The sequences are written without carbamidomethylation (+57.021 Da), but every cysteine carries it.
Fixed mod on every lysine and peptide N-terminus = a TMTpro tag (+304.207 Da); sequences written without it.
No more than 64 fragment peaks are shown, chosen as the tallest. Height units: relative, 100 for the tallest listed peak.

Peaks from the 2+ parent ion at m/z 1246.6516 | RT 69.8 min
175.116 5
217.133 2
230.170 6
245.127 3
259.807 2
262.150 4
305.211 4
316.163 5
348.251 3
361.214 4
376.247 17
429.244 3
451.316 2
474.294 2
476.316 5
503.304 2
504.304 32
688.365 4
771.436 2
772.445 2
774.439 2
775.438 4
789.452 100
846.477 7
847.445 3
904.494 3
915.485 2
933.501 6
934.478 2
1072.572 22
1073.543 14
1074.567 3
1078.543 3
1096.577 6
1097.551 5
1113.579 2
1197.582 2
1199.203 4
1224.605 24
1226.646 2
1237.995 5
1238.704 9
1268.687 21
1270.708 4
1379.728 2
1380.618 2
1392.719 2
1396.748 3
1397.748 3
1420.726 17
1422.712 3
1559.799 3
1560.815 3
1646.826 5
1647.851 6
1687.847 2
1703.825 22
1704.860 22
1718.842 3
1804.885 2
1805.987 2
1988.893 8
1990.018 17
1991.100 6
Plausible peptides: {"AQPSSASYQPVPADPFAIVSR": 0.99}
Mods: only the fixed ones
Calculated monoisotopic mass: 2491.3032 Da
Precursor error: -5.8 ppm
Matched intensity: 70%
Bond coverage: 15 of 20
Taxon: Homo sapiens
Measured neutral mass: 2491.289 Da
Stretches of unproven order: P3-S4, P10-V11, P12-A13, P15-A17
Ion assignments: {"175.12": "y1", "245.13": "y2-NH3", "262.15": "y2", "305.21": "whole tag", "316.16": "internal-PFA", "348.25": "a1", "361.21": "y3", "376.25": "b1", "429.24": "internal-PFAI", "474.29": "y4", "476.32": "a2", "504.30": "b2", "771.44": "y7-H2O", "772.45": "y7-NH3", "775.44": "b5", "789.45": "y7", "846.48": "b6", "904.49": "y8", "915.49": "b7-H2O", "933.50": "b7", "1072.57": "y10", "1078.54": "b8-H2O", "1096.58": "b8", "1224.61": "b9", "1268.69": "y12", "1379.73": "y13-NH3", "1396.75": "y13", "1397.75": "y13 iso1", "1420.73": "b11", "1559.80": "y14", "1560.82": "y14 iso1", "1646.83": "y15", "1703.83": "b14", "1804.89": "y17"}

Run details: The study's record names Homo sapiens and Bos taurus. Experimental condition: strain: Expi293; material: cell line tryptic peptides; treatment: Tris quench. Digestion protease: trypsin. Mass spectrometer: Orbitrap Ascend. Fragmentation method: HCD.